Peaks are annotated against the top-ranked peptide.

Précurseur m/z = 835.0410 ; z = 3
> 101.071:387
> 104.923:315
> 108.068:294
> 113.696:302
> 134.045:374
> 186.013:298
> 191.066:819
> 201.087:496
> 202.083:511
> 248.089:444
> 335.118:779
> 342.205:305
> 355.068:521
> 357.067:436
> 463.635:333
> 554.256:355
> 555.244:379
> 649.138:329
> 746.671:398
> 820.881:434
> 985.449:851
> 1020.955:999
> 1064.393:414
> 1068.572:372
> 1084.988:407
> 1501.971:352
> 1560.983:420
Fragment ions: {"101.071": "imm(Q)", "134.045": "y1", "191.066": "y2", "201.087": "internal EA", "202.083": "internal SGG", "248.089": "y3", "335.118": "y4", "554.256": "b5", "820.881": "b15++", "985.449": "b18++", "1020.955": "b19++", "1084.988": "b20++"}
Interpretation: APQQEGEASKEKEEVAEEAQSGGD, probability 0.90
Precursor mass error: +0.7 ppm; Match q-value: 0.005; Species: Homo sapiens; Cleavage: one end was not made by the enzyme

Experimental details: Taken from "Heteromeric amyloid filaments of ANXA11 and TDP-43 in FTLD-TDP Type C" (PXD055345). Sample organism: Homo sapiens. Sarkosyl-insoluble filaments, HFIP disassembly, urea, reduction/alkylation, chymotrypsin digestion, STAGE-tip fractionation (5-60% MeCN), nanoLC C18, Q Exactive Plus, DDA top15. Recorded for this sample: material: prefrontal cortex, sarkosyl-insoluble filament extract; clinical group: FTLD-TDP type C; extract: sarkosyl-insoluble, chymotrypsin digest; fraction: 5. Cleavage enzyme: chymotrypsin. Run on Q Exactive Plus, fragmented with HCD.